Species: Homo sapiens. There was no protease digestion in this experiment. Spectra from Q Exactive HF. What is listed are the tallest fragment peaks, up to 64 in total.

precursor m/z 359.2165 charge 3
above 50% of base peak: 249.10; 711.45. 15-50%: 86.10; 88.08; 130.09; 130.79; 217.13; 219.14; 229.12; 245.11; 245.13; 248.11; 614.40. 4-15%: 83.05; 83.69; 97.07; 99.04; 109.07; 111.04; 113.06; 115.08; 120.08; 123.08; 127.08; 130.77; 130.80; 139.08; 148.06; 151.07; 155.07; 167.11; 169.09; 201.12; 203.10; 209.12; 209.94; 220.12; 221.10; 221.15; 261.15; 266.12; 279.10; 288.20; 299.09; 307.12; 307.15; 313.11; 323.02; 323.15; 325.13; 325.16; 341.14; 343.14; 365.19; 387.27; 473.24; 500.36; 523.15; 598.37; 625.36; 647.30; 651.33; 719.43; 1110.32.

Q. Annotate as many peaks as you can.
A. 86.10 Imm-L/I, 288.20 y(2), 365.19 b(3), 387.27 y(3), 500.36 y(4), 614.40 y(5), 711.45 y(6)

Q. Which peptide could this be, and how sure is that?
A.
1. VQHPNIVRL: near certain

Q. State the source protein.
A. SNF-related serine/threonine-protein kinase (SNRK, Q9NRH2), residues 70 to 78.

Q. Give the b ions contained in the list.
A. b3.

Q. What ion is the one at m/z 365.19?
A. Assignment for m/z 365.19: b(3), i.e. the first 3 residues (VQH), charge 1+.